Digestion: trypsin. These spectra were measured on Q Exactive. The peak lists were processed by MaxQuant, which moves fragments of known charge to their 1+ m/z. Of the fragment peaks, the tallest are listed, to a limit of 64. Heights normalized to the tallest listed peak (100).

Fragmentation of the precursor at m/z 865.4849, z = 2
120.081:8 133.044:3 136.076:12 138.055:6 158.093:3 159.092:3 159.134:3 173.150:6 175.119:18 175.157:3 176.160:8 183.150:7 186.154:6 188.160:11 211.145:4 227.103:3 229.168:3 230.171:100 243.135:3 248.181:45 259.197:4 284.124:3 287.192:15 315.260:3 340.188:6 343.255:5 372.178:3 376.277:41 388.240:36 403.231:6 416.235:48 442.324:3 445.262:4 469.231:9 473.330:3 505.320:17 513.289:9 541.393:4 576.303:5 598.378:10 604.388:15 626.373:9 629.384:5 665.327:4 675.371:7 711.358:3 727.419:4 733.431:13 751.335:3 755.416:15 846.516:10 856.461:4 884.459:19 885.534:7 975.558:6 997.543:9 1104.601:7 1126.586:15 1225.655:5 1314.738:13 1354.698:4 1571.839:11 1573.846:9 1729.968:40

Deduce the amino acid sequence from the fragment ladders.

The 2+ precursor ion, m/z 865.4849, has neutral mass 1728.955 Da.

y ladder, read from the C-terminal end, beginning with water plus a proton (19.018):
y1 376.277: +357.259 = K(+229.16)
y2 505.320: +129.043 = E
y3 604.388: +99.068 = V
y4 733.431: +129.043 = E
y5 846.516: +113.085 = L/I
y6 975.558: +129.042 = E
y7 1104.601: +129.043 = E
y9 1314.738: +210.137 = a gap that fits L/I + P (order open)
Difference between MH+ and the last y ion: 415.22 = a gap that fits W, or A + D, or E + G, after taking off the terminal +229.16 (order open)

b series from the N-terminal end, starting value H+ (1.007):
b1 287.192: +286.185 = G with the terminal +229.16
b2 416.235: +129.043 = E
b3 513.289: +97.054 = P
b4 626.373: +113.084 = L/I
b5 755.416: +129.043 = E
b6 884.459: +129.043 = E
b7 997.543: +113.084 = L/I
b8 1126.586: +129.043 = E
b9 1225.655: +99.069 = V
b10 1354.698: +129.043 = E
Difference between MH+ less water and the last b ion: 357.25 = K(+229.16)

The matched peptide is [TMT6plex]-GEPIEEIEVEK[TMT6plex], calculated mass 1728.955 Da. Note that the steps do not separate L from I.

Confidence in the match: 0.99
Peak assignments:
y(1) 376.277
y(2) 505.320
y(3) 604.388
y(4) 733.431
y(5) 846.516
y(6) 975.558
y(7) 1104.601
y(9) 1314.738
b(1) 287.192
b(2) 416.235
b(3) 513.289
b(4) 626.373
b(5) 755.416
b(6) 884.459
b(7) 997.543
b(8) 1126.586
b(9) 1225.655
b(10) 1354.698
a(1) 259.197
a(2) 388.240
a(4) 598.378
a(5) 727.419
a(6) 856.461
prec 1729.968
int. PI-CO 183.150
int. PI 211.145
int. EP 227.103
int. IE 243.135
int. EPI 340.188
int. IEE 372.178
int. EPIE 469.231
int. PIEEIE 711.358
tag ion 230.171